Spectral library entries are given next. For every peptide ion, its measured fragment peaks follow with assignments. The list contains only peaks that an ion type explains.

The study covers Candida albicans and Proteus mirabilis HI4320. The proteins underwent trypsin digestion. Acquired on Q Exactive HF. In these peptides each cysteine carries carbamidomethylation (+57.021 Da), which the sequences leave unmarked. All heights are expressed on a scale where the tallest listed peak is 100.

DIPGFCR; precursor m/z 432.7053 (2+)
120.08 100 <F immonium>
127.09 4 <int. PG-CO>
155.08 6 <int. PG>
175.12 10 <y1>
177.10 6 <int. GF-CO>
201.12 40 <a2>
205.10 4 <int. GF>
229.12 7 <b2>
318.12 4 <y2-NH3>
482.22 3 <y3>
539.24 25 <y4>
636.29 16 <y5>
Conf.: probable